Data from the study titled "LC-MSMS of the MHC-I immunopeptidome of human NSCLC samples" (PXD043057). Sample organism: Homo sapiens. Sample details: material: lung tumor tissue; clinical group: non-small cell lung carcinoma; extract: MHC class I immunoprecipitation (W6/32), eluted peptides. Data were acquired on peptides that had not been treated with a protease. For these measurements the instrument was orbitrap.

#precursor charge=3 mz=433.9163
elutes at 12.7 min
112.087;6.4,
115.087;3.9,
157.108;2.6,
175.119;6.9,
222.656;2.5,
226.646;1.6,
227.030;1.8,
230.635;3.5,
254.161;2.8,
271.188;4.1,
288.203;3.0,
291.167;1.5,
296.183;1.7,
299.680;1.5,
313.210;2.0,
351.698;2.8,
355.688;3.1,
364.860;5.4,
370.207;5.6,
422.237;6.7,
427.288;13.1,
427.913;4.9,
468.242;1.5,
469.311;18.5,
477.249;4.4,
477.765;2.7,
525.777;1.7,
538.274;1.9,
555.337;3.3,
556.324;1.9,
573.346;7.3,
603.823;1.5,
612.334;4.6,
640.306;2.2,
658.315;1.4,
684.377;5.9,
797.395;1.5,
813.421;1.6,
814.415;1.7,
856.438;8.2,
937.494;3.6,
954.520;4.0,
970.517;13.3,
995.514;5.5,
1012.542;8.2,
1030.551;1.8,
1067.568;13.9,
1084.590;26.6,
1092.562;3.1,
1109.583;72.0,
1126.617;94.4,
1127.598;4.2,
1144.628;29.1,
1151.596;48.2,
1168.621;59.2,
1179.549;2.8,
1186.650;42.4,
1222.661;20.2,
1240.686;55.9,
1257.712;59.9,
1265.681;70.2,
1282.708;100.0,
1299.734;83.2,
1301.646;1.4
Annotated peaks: {"y2": 288.203, "y3++": 222.656, "y4": 573.346, "y5++": 351.698, "b2": 313.210, "b2++": 157.108, "b3": 469.311, "b4++": 299.680, "b6": 856.438, "b7": 1012.542, "y4-H2O": 555.337, "y4-NH3": 556.324, "y5-H2O": 684.377, "y6-H2O": 813.421, "y8-NH3": 1126.617, "b2-NH3": 296.183, "b3-NH3++": 226.646, "b4-NH3++": 291.167, "b5-NH3++": 355.688, "b7-NH3": 995.514, "parent-H2O+++": 427.913, "parent": 1299.734, "imm R-NH3": 112.087}
Best match: RRREEERRL (prob. 99%)
Chemical formula: C51H94N24O16; Calculated mass: 1298.7280 Da; Error: -0.7 ppm; Intensity explained: 28%; Backbone bonds with an ion: 6 of 8; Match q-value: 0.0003; Protein: Eukaryotic translation initiation factor 3 subunit A (EIF3A, Q14152); Protein positions: 870-878; Order taken from the database: R8-L9